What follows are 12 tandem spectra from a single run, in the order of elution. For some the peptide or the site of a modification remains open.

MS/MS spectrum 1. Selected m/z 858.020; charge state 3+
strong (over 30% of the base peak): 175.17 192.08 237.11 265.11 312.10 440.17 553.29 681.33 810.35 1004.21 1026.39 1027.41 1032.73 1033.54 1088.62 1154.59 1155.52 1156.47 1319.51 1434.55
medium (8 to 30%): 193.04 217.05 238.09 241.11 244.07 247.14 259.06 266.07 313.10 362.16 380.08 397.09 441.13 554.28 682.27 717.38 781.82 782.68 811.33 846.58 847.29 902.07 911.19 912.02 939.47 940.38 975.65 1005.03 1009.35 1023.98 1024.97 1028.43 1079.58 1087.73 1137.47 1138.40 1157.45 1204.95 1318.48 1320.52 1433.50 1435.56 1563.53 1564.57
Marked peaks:
* 175.17 = y1
* 312.10 = y2
* 440.17 = y3
* 553.29 = y4
* 681.33 = y5
* 810.35 = y6
* 939.47 = y7
* 1026.39 = y8
* 1155.52 = y9
* 1318.48 = y10
* 1433.50 = y11
* 717.38 = y11 2+
* 781.82 = y12 2+
* 846.58 = y13 2+
* 911.19 = y14 2+
* 975.65 = y15 2+
* 1004.21 = y16 2+
* 1032.73 = y17 2+
* 1204.95 = y20 2+
* 265.11 = b2
* 380.08 = b3
* 1009.35 = b9
* 1138.40 = b10
* 1137.47 = y9-H2O
* 902.07 = y14-H2O 2+
* 247.14 = b2-H2O
* 362.16 = b3-H2O
* 237.11 = a2
* 441.13 = y3 isotope
* 811.33 = y6 isotope
* 940.38 = y7 isotope
* 1156.47 = y9 isotope
Possible identities:
* YTDQGGEEEEDYESEEQLQHR as its M+1 isotope (probable)
Bond coverage: 20 of 20
Protein: Ubiquinone biosynthesis protein COQ9, mitochondrial (COQ9, O75208)
Taxon: Homo sapiens
Measured neutral mass: 2571.038 Da (M+1 peak)

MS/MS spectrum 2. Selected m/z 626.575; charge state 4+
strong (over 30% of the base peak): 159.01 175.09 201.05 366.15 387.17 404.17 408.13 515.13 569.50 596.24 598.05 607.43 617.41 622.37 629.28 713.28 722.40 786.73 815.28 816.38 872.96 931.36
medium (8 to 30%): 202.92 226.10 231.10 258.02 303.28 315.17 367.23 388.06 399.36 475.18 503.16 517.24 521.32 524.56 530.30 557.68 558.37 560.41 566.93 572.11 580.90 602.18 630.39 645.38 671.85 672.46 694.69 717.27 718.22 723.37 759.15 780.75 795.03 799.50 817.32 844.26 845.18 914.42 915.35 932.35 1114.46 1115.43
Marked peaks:
* 175.09 = y1
* 387.17 = y3
* 515.13 = y4
* 629.28 = y5
* 315.17 = y5 2+
* 815.28 = y6
* 408.13 = y6 2+
* 914.42 = y7
* 1114.46 = y9
* 607.43 = y10 2+
* 671.85 = y11 2+
* 722.40 = y12 2+
* 786.73 = y13 2+
* 596.24 = y15 3+
* 366.15 = b3
* 503.16 = b4
* 602.18 = b5
* 717.27 = b6
* 931.36 = b8
* 580.90 = b10 2+
* 645.38 = b11 2+
* 694.69 = b12 2+
* 795.03 = b14 2+
* 201.05 = a2
* 475.18 = a4
* 530.30 = b9 2+ or b14 3+
* 713.28 = y18 3+ or y12-H2O 2+
* 844.26 = b15 2+ or y14 2+
* 159.01 = immonium W
* 388.06 = y3 isotope
* 630.39 = y5 isotope
* 932.35 = b8 isotope
* 1115.43 = y9 isotope
Possible identities:
* DLHHVDVDKTEVSLVWNKPDR as its M+1 isotope (probable)
Bond coverage: 15 of 20
Protein: Titin (TTN, Q8WZ42)
Taxon: Homo sapiens
Measured neutral mass: 2502.271 Da (M+1 peak)

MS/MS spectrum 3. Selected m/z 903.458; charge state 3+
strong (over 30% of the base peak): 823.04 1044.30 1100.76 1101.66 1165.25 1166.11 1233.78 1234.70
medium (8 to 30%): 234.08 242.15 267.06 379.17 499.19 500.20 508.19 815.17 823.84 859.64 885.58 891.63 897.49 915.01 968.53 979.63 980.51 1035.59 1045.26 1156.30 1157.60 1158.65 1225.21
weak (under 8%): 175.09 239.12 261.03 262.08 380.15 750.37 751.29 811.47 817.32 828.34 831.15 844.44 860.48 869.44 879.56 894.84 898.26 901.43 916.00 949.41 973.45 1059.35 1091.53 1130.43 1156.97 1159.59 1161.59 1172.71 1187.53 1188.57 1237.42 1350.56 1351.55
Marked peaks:
* 175.09 = y1
* 844.44 = y7
* 973.45 = y8
* 1157.60 = y10
* 815.17 = y14 2+
* 915.01 = y16 2+
* 979.63 = y17 2+
* 1044.30 = y18 2+
* 1100.76 = y19 2+
* 1165.25 = y20 2+
* 1233.78 = y21 2+
* 823.04 = y21 3+
* 242.15 = b2
* 379.17 = b3
* 508.19 = b4
* 1091.53 = y19-H2O 2+
* 380.15 = b3 isotope
* 1158.65 = y10 isotope
Possible identities:
* LQHELEEAEERADIAESQVNKLR as its M+1 isotope (probable)
Bond coverage: 11 of 22
Measured neutral mass: 2707.352 Da (M+1 peak)

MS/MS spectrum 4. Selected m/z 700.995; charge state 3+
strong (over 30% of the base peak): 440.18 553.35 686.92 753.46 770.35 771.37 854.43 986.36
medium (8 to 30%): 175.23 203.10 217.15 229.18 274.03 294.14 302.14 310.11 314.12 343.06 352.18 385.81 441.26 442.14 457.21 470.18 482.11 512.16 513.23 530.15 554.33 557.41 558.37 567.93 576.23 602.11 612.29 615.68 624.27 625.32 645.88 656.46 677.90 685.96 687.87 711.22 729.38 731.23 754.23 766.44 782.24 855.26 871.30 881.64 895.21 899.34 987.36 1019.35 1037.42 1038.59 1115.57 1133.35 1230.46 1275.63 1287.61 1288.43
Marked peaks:
* 310.11 = y2
* 457.21 = y3
* 229.18 = y3 2+
* 770.35 = y6
* 385.81 = y6 2+
* 899.34 = y7
* 986.36 = y8
* 1133.35 = y9
* 1230.46 = y10
* 615.68 = y10 2+
* 1287.61 = y11
* 203.10 = b2
* 274.03 = b3
* 871.30 = b10
* 1115.57 = b12
* 440.18 = y3-NH3
* 470.18 = b5-NH3
* 558.37 = b12 2+ or b6
* 441.26 = y3-NH3 isotope
* 771.37 = y6 isotope
* 987.36 = y8 isotope
* 1288.43 = y11 isotope
Possible identities:
* VCAVNAAGQGPFSEPSEFYK (secure)
Bond coverage: 10 of 19
Protein: Titin (TTN, Q8WZ42)
Taxon: Homo sapiens
Measured neutral mass: 2099.963 Da

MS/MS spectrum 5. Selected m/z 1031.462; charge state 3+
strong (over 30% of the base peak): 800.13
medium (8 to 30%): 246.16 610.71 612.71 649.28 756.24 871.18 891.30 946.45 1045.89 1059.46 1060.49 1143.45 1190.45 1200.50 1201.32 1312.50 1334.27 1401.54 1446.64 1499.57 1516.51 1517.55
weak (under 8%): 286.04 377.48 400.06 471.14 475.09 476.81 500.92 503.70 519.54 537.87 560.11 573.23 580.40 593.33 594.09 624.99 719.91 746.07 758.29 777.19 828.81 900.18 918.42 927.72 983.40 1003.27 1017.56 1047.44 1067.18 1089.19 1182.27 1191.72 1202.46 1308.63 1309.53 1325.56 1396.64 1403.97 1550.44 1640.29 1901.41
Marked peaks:
* 246.16 = y2
* 593.33 = y5
* 756.24 = y6
* 983.40 = y8
* 1143.45 = y9
* 1200.50 = y10
* 1401.54 = y12
* 1516.51 = y13
* 746.07 = b6
* 1059.46 = b9
* 1190.45 = b10
* 1446.64 = b13
* 1499.57 = y13-NH3
* 1045.89 = b19-H2O 2+
* 918.42 = a8
* 946.45 = b17 2+ or b8
* 1060.49 = b9 isotope
* 1201.32 = y10 isotope
* 1517.55 = y13 isotope
Possible identities:
* MKEEEVEALMAGQEDSNGC(cam)INYEAFVK as its M+1 isotope (probable)
Bond coverage: 12 of 26
Protein: Myosin light chain 1/3, skeletal muscle isoform (MYL1, P05976)
Taxon: Homo sapiens
Measured neutral mass: 3091.364 Da (M+1 peak)

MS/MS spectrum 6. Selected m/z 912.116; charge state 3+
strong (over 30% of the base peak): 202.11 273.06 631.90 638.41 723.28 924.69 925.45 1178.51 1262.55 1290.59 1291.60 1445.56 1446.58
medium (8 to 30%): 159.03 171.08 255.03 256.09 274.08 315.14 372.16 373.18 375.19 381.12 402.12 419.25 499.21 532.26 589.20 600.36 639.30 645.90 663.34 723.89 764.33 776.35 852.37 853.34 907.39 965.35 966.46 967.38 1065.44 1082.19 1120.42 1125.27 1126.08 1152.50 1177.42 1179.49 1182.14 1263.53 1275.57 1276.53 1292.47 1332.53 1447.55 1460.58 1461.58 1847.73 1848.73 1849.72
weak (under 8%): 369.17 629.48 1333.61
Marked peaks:
* 375.19 = y3
* 1152.50 = y9
* 1848.73 = y17
* 924.69 = y17 2+
* 1082.19 = y19 2+
* 1182.14 = y21 2+
* 202.11 = b2
* 273.06 = b3
* 372.16 = b4
* 255.03 = b3-H2O
* 965.35 = b9-H2O
* 159.03 = immonium W
* 1849.72 = y17 isotope
Possible identities:
* NSAVISWKPPADDGGSWITN(deam)YVVEK (uncertain)
Measured neutral mass: 2733.326 Da

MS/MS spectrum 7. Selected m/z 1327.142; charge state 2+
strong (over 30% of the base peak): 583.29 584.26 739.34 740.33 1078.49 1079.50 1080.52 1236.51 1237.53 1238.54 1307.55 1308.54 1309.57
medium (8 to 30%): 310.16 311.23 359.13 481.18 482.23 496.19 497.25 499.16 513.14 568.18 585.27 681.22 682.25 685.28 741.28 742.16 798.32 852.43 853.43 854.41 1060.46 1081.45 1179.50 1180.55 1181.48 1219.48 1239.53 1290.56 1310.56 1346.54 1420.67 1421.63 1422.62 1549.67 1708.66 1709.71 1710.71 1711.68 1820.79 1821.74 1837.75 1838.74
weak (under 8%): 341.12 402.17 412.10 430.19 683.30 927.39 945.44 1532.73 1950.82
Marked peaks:
* 310.16 = y2
* 496.19 = y3
* 583.29 = y4
* 682.25 = y5
* 739.34 = y6
* 852.43 = y7
* 1078.49 = y9
* 1179.50 = y10
* 1236.51 = y11
* 1307.55 = y12
* 1420.67 = y13
* 1549.67 = y14
* 1709.71 = y15
* 1837.75 = y16
* 1950.82 = y17
* 1346.54 = b13
* 1060.46 = y9-H2O
* 1219.48 = y11-NH3
* 1290.56 = y12-NH3
* 1532.73 = y14-NH3
* 1820.79 = y16-NH3
* 685.28 = b8-H2O
* 798.32 = b9-H2O
* 927.39 = b10-NH3
* 430.19 = a5
* 1710.71 = y15 isotope
* 1821.74 = y16-NH3 isotope
* 1838.74 = y16 isotope
Possible identities:
* VSVGDSASLQC(cam)Q(deam)LAGTPEIGVSWYK (favoured)
* VSVGDSASLQ(deam)C(cam)QLAGTPEIGVSWYK (outside chance)
Positional isomers that this scan does not fully resolve.
Protein: Titin (TTN, Q8WZ42)
Taxon: Homo sapiens
Measured neutral mass: 2652.269 Da

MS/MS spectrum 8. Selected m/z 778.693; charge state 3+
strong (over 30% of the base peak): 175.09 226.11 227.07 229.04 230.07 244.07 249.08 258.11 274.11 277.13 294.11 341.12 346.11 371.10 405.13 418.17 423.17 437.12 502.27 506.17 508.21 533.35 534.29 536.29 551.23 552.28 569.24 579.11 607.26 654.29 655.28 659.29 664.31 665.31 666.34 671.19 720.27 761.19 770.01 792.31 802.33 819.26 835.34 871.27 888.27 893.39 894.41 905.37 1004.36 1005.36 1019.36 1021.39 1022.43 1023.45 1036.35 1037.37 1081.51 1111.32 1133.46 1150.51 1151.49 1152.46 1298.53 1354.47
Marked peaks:
* 294.11 = y2
* 423.17 = y3
* 551.23 = y4
* 664.31 = y5
* 792.31 = y6
* 893.39 = y7
* 1022.43 = y8
* 1151.49 = y9
* 1298.53 = y10
* 371.10 = b5
* 671.19 = b8
* 905.37 = b10
* 1036.35 = b11
* 1021.39 = b19 2+
* 552.28 = y4 isotope
* 665.31 = y5 isotope
* 1023.45 = y8 isotope
* 1037.37 = b11 isotope
* 1152.46 = y9 isotope
Possible identities:
* AGGANSNVFSMFEQ(deam)TQIQEFK (uncertain)
* AGGANSNVFSMFEQTQ(deam)IQEFK (outside chance)
* AGGANSNVFSMFEQTQIQ(deam)EFK (outside chance)
* AGGANSN(deam)VFSMFEQTQIQEFK (outside chance)
Positional isomers that this scan does not fully resolve.
Protein: Myosin regulatory light chain 2, ventricular/cardiac muscle isoform (MYL2, P10916)
Taxon: Homo sapiens
Measured neutral mass: 2333.057 Da

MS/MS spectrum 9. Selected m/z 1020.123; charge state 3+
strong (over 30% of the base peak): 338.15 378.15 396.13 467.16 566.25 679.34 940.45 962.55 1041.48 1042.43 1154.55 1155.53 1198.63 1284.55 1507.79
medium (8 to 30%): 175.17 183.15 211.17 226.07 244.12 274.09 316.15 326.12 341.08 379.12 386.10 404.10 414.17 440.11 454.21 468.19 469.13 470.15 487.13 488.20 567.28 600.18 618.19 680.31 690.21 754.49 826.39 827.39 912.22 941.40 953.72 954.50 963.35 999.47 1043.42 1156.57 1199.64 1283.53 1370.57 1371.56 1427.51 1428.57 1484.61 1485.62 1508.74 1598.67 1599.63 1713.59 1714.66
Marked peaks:
* 175.17 = y1
* 338.15 = y2
* 467.16 = y3
* 566.25 = y4
* 679.34 = y5
* 826.39 = y6
* 940.45 = y7
* 1041.48 = y8
* 1154.55 = y9
* 1283.53 = y10
* 1370.57 = y11
* 1484.61 = y13
* 1714.66 = y15
* 244.12 = b2
* 404.10 = b3
* 618.19 = b5
* 226.07 = b2-H2O
* 386.10 = b3-H2O
* 487.13 = b4-H2O
* 600.18 = b5-H2O
* 468.19 = y3 isotope
* 567.28 = y4 isotope
* 680.31 = y5 isotope
* 827.39 = y6 isotope
* 941.40 = y7 isotope
* 1042.43 = y8 isotope
* 1155.53 = y9 isotope
* 1371.56 = y11 isotope
* 1485.62 = y13 isotope
Possible identities:
* ENC(cam)TISWENPLDN(deam)GGSEITNFIVEYR (uncertain)
* ENC(cam)TISWEN(deam)PLDNGGSEITNFIVEYR (outside chance)
* ENC(cam)TISWENPLDNGGSEITNFIVEYR as its M+1 isotope (outside chance)
Measured neutral mass: 3057.347 Da

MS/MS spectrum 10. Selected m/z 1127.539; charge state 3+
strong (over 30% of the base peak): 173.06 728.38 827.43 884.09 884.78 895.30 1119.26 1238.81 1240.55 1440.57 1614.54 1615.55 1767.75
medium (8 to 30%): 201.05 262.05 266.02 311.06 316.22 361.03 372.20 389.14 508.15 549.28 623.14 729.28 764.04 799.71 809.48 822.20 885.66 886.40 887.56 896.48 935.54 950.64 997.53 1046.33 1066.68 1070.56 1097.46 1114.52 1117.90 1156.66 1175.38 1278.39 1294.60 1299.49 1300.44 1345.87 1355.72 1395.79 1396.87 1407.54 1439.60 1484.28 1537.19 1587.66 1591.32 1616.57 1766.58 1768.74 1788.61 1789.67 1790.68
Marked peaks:
* 262.05 = y2
* 361.03 = y3
* 508.15 = y4
* 728.38 = y6
* 827.43 = y7
* 1240.55 = y12
* 1766.58 = y17
* 884.09 = y17 2+
* 1294.60 = y23 2+
* 1395.79 = y25 2+
* 1439.60 = y26 2+
* 201.05 = b2
* 316.22 = b3
* 1299.49 = b12
* 1614.54 = b14
* 1156.66 = b22 2+
* 1355.72 = b26 2+
* 1119.26 = b21-H2O 2+
* 173.06 = a2
* 389.14 = a4
* 729.28 = y6 isotope
* 1300.44 = b12 isotope
Possible identities:
* VTDTSSTTIELEWEPPAFNGGGEIVGYFVDK + a sodium ion in place of a proton (+21.982 Da) (site open) (uncertain)
Measured neutral mass: 3379.595 Da

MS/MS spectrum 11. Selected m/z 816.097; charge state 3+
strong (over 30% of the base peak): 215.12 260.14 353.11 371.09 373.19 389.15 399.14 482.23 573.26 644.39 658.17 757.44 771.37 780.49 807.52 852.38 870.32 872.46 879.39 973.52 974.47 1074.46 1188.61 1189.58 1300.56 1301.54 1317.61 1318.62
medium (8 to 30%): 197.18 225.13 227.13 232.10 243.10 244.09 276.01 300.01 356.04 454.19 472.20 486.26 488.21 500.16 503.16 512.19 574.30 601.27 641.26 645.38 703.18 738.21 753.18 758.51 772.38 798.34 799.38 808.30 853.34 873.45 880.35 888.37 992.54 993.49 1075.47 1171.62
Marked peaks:
* 260.14 = y2
* 373.19 = y3
* 486.26 = y4
* 573.26 = y5
* 644.39 = y6
* 757.44 = y7
* 872.46 = y8
* 973.52 = y9
* 1074.46 = y10
* 1188.61 = y11
* 1317.61 = y12
* 243.10 = b2
* 371.09 = b3
* 472.20 = b4
* 658.17 = b6
* 771.37 = b7
* 870.32 = b8
* 1171.62 = y11-NH3
* 225.13 = b2-H2O
* 353.11 = b3-H2O
* 454.19 = b4-H2O
* 641.26 = b6-NH3
* 852.38 = b8-H2O
* 215.12 = a2
* 574.30 = y5 isotope
* 645.38 = y6 isotope
* 758.51 = y7 isotope
* 873.45 = y8 isotope
* 974.47 = y9 isotope
* 1075.47 = y10 isotope
* 1189.58 = y11 isotope
* 1318.62 = y12 isotope
Possible identities:
* ELQTN(deam)ALVC(cam)VENTTDLASILIK (probable)
Bond coverage: 17 of 21
Protein: Titin (TTN, Q8WZ42)
Taxon: Homo sapiens
Measured neutral mass: 2445.269 Da

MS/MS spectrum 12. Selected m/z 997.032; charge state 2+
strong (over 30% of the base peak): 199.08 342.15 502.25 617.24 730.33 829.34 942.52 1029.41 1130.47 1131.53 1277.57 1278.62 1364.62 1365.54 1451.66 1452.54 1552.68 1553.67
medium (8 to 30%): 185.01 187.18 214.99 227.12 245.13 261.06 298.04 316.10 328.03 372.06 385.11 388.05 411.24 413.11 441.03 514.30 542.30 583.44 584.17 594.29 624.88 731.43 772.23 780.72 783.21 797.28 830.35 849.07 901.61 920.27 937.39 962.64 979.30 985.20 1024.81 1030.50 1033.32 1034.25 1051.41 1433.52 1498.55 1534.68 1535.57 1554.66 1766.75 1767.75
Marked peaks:
* 388.05 = y3
* 502.25 = y4
* 617.24 = y5
* 730.33 = y6
* 829.34 = y7
* 942.52 = y8
* 1029.41 = y9
* 1130.47 = y10
* 1277.57 = y11
* 1364.62 = y12
* 1451.66 = y13
* 1552.68 = y14
* 1766.75 = y16
* 227.12 = b2
* 342.15 = b3
* 441.03 = b4
* 542.30 = b5
* 1051.41 = b10
* 1534.68 = y14-H2O
* 199.08 = a2
* 413.11 = a4
* 514.30 = a5
* 731.43 = y6 isotope
* 830.35 = y7 isotope
* 1030.50 = y9 isotope
* 1131.53 = y10 isotope
* 1365.54 = y12 isotope
* 1452.54 = y13 isotope
* 1535.57 = y14-H2O isotope
* 1553.67 = y14 isotope
* 1767.75 = y16 isotope
Possible identities:
* IIDVTSSFTSLVLDNVNR (secure)
Bond coverage: 14 of 17
Protein: Titin (TTN, Q8WZ42)
Taxon: Homo sapiens
Measured neutral mass: 1992.049 Da
Peptide ends: one end was not made by the enzyme

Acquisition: Organism: Homo sapiens. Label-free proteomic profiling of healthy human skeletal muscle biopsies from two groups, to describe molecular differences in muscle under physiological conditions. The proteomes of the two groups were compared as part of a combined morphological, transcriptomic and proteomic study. Sample conditions: material: skeletal muscle biopsy; clinical group: healthy (no neuromuscular disorder); extract: whole tissue protein lysate, tryptic digest. The proteins had been digested by trypsin. The instrument was Orbitrap Fusion Lumos, and the fragmentation method was HCD. Low-resolution MS/MS; allow 0.5 m/z on fragment masses.